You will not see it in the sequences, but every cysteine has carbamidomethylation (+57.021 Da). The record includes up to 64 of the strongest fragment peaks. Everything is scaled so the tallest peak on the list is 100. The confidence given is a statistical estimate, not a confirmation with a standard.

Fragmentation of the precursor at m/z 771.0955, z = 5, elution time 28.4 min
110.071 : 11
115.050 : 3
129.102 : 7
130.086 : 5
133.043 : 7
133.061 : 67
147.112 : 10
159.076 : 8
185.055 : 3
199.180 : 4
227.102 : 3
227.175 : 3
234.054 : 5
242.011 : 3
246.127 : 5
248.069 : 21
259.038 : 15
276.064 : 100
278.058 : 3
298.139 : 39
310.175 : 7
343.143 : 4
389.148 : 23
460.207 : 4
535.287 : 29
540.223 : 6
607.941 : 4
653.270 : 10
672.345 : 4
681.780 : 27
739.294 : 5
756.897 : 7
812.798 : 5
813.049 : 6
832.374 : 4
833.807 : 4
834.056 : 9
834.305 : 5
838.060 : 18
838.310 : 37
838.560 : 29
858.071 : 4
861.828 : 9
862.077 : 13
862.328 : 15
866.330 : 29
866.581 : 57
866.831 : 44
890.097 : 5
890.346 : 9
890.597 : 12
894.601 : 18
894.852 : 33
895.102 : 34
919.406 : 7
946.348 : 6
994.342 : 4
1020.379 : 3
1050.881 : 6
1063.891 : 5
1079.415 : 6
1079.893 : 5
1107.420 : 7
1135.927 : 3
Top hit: DCILTCNHGNGGCQHSCDDTADGPECSCHPQYK picked at isotope +1 (prob. 75%); or DCILTCNHGN(+0.98)GGCQHSCDDTADGPECSCHPQYK (prob. 10%)
Taxon: Homo sapiens
Marked peaks under the best match: 110.071 (immonium H), 129.102 (y1-H2O), 130.086 (y1-NH3), 133.043 (immonium C(cam)), 147.112 (y1), 248.069 (a2), 276.064 (b2), 310.175 (y2), 389.148 (b3), 460.207 (y7++), 535.287 (y4), 540.223 (y8++), 653.270 (y10++), 672.345 (y5), 681.780 (y11++), 739.294 (y12++), 832.374 (y6), 919.406 (y7), 946.348 (y25+++), 1020.379 (y17++), 1063.891 (y18++)

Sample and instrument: Sample source (organism): Homo sapiens. The sample: method: strong cation exchange fractionation; extract: strong cation exchange peptide fraction; fraction: SCX fraction 4. The proteins underwent trypsin digestion. Ions fragmented via HCD.